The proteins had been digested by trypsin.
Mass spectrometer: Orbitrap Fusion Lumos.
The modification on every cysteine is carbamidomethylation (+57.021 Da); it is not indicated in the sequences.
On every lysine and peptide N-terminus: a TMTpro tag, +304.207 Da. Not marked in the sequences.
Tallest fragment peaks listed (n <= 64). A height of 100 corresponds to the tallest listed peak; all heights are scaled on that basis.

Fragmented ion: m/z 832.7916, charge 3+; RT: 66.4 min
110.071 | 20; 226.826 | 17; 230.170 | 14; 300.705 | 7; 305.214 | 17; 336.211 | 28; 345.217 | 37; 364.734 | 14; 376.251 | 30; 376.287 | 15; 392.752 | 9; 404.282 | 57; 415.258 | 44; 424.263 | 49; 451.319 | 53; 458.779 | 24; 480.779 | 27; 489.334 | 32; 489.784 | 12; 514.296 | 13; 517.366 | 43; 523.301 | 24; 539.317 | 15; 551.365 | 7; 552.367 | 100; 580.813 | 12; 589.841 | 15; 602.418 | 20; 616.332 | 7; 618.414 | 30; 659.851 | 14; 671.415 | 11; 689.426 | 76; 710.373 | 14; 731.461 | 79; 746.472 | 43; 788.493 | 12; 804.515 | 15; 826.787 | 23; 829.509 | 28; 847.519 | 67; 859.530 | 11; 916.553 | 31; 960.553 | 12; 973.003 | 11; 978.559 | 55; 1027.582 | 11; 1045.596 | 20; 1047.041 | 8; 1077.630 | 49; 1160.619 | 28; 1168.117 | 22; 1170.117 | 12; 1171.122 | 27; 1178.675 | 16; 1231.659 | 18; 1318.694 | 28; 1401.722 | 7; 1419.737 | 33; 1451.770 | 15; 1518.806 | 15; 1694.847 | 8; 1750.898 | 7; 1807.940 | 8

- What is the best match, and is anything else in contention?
  VLTQTMVTSADEGGLHTK - 0.99

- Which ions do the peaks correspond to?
  552.367 y2
689.426 y3
847.519 b5
404.282 b1
978.559 b6
451.319 y1
1077.630 b7
517.366 b2
746.472 b4
345.217 y3²⁺
1419.737 y11
916.553 y6
618.414 b3
336.211 y3-H2O²⁺
1318.694 y10
829.509 b5-H2O
1160.619 y8
458.779 y6²⁺
523.301 y7²⁺
826.787 parent-H2O³⁺
110.071 imm. H
1045.596 y7
1231.659 y9
305.214 whole tag
1178.675 b8
376.287 a1
1518.806 y12
1451.770 b11
659.851 y10²⁺
710.373 y11²⁺
514.296 y7-H2O²⁺
960.553 b6-H2O
580.813 y8²⁺
671.415 y3-H2O
973.003 b16²⁺
859.530 y5
1027.582 y7-H2O
392.752 y4-H2O²⁺
1807.940 b15
1694.847 b14
1047.041 y17²⁺
616.332 y9²⁺
1401.722 y11-H2O
1750.898 y14

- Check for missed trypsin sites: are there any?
  Count: 0.